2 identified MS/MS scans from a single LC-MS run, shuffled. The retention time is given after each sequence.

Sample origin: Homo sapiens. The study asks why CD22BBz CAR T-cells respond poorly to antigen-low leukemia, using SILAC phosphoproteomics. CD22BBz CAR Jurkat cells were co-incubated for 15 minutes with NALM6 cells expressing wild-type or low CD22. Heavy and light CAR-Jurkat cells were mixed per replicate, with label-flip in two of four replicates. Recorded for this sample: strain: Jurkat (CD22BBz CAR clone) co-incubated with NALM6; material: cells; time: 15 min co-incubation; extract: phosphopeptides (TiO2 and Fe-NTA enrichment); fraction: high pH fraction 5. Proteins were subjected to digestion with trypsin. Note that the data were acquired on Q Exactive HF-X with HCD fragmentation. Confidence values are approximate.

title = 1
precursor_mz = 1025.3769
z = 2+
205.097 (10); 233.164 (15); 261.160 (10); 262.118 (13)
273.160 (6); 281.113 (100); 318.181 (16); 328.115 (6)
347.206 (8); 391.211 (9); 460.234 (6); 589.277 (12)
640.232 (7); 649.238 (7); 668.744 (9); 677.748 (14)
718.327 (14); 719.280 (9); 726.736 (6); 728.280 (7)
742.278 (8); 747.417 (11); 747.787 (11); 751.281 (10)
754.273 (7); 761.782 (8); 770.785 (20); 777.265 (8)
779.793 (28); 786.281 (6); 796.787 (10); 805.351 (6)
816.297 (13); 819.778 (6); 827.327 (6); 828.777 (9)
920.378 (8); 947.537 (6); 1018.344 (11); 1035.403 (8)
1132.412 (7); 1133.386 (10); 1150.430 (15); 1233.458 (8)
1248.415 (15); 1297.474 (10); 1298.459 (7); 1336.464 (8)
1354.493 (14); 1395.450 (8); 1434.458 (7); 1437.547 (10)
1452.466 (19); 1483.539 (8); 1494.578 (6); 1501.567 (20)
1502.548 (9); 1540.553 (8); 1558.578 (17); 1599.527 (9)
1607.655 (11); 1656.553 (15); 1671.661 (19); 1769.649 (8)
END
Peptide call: K(+4)EES(ph)EESDDDM(ox)GFGLFD
Confidence in the match: 99%
Not ruled out: none in contention
Ion assignments:
y2 281.11
b14-H3PO4^2 779.79
b13-H3PO4 1501.57
b12 1452.47
b15-H3PO4 1671.66
b14-H3PO4 1558.58
internal FGL 318.18
b10 1248.42
b10-H3PO4 1150.43
internal LF-CO 233.16
b14 1656.55
b12-H3PO4 1354.49
b6-H3PO4 718.33
b12-H3PO4^2 677.75
b6 816.30
internal GFG 262.12
b5-H3PO4 589.28
b8 1018.34
internal LF 261.16
b13-H3PO4^2 751.28
b9 1133.39
b11-H3PO4 1297.47
internal GF 205.10
b3 391.21
b13 1599.53
b14^2 828.78
b9-H3PO4 1035.40
b11 1395.45
b15 1769.65
b8-H3PO4 920.38
b11-H3PO4^2 649.24
b12-H2O 1434.46
b4-H3PO4 460.23
b12^2 726.74
b7-H3PO4 805.35
b14-H2O^2 819.78
RT (min): 98.3

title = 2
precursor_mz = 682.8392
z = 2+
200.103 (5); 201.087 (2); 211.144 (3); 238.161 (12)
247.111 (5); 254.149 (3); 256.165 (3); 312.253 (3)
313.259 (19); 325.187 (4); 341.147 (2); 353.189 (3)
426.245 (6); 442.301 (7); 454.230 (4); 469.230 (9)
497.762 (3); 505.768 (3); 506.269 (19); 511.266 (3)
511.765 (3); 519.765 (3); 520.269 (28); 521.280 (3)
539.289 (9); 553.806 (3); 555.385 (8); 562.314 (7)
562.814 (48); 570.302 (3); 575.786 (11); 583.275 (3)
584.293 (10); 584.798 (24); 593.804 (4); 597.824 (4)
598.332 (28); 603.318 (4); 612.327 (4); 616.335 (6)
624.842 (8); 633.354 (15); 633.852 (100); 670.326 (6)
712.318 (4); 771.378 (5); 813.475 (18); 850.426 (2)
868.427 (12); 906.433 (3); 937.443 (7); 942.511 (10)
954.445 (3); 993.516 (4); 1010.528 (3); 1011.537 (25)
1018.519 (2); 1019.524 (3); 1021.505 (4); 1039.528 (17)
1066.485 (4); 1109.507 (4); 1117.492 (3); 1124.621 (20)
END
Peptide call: AALS(ph)EEELER(+6)K(+4)
Confidence in the match: 99%
Not ruled out: none in contention
Ion assignments:
prec-H3PO4^2 633.85
y9-H3PO4^2 562.81
y10-H3PO4^2 598.33
y8-H3PO4 1011.54
y9-H3PO4 1124.62
y2 313.26
y8-H3PO4^2 506.27
y6 813.48
y7 942.51
y4 555.39
y3 442.30
y8 1109.51
b7-H3PO4 712.32
b4-H3PO4 325.19
b5-H3PO4 454.23
b9-H3PO4 954.45
b3 256.17
b6-H3PO4 583.28
RT (min): 40.0